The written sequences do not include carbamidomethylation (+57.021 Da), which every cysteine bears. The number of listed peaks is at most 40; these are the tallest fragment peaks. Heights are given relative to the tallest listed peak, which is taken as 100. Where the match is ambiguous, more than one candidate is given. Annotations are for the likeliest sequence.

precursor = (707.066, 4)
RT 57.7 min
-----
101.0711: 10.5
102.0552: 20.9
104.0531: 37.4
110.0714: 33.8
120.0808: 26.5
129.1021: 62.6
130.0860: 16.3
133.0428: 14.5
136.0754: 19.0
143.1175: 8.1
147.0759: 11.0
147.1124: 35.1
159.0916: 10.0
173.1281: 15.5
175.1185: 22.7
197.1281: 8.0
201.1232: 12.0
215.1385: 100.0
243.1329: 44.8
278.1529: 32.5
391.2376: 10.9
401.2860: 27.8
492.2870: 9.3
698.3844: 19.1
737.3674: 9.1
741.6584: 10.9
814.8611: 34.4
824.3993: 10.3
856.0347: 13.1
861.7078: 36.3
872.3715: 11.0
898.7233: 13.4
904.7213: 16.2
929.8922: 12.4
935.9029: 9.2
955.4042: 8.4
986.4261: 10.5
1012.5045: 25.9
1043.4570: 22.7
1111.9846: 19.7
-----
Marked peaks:
147.1124  y1
278.1529  y2
391.2376  y3
492.2870  y4
737.3674  y6
824.3993  y7
814.8611  y13^2+
872.3715  y14^2+
929.8922  y15^2+
986.4261  y16^2+
1043.4570  y17^2+
1111.9846  y18^2+
741.6584  y18^3+
861.7078  y21^3+
904.7213  y22^3+
243.1329  b2
935.9029  b15^2+
129.1021  y1-H2O
130.0860  y1-NH3
215.1385  a2
173.1281  internal TV-CO
201.1232  internal TV
101.0711  imm(Q)
102.0552  imm(E)
104.0531  imm(M)
110.0714  imm(H)
133.0428  imm(C(cam))
First choice: LECTVHNLDDERMEQMSNMTLMK
Confidence: firm, 99%
Modified residues: only the fixed ones
Elemental formula: C113H189N33O41S5
Matched intensity: 76%
Source protein: Testis-specific gene 10 protein (TSGA10, Q9BZW7)
Residues: 147-169
Taxon: Homo sapiens
Stretches of unproven order: C3-V5, E11-Q15, N18-M19

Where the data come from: This one is from Homo sapiens. The sample: material: ejaculated spermatozoa. Fragmented using HCD.